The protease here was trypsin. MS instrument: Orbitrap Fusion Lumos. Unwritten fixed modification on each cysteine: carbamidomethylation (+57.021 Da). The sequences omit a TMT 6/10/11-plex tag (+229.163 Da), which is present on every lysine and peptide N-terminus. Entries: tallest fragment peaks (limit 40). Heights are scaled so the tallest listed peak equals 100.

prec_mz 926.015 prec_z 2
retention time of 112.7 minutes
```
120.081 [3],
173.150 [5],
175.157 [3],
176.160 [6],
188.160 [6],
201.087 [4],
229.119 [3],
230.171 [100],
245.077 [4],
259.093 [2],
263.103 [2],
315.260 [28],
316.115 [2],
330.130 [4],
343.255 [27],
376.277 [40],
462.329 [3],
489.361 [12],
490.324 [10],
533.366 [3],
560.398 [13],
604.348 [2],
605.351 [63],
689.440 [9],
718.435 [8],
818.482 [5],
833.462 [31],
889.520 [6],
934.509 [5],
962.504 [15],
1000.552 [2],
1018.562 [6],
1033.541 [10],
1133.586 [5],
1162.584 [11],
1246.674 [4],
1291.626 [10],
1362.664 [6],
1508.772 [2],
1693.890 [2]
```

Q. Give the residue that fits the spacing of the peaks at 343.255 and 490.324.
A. Gap of 147.069 observed, consistent with residue mass 147.068 for phenylalanine (F).

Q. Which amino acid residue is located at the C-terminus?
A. Residue: lysine (K).

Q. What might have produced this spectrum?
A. IFDIDEAEEAIK - 99%

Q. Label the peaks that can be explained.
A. 376.277 y1; 489.361 y2; 560.398 y3; 689.440 y4; 818.482 y5; 889.520 y6; 1018.562 y7; 1133.586 y8; 1246.674 y9; 1508.772 y11; 343.255 b1; 490.324 b2; 605.351 b3; 718.435 b4; 833.462 b5; 962.504 b6; 1033.541 b7; 1162.584 b8; 1291.626 b9; 1362.664 b10; 1000.552 y7-H2O; 315.260 a1; 462.329 a2; 934.509 a6; 201.087 int EA; 229.119 int DI; 245.077 int DE; 259.093 int EE; 263.103 int FD; 316.115 int DEA; 330.130 int EAE; 120.081 immonium F; 230.171 tag ion

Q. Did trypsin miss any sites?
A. No missed cleavages.

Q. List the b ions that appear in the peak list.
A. b1, b2, b3, b4, b5, b6, b7, b8, b9 and b10.

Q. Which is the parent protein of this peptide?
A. Eukaryotic translation initiation factor 2 subunit 2 (Eif2s2, Q99L45), residues 88 to 99.

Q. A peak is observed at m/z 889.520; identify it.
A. At m/z 889.520 the ion is y6, which denotes the last 6 residues (AEEAIK), charge 1+.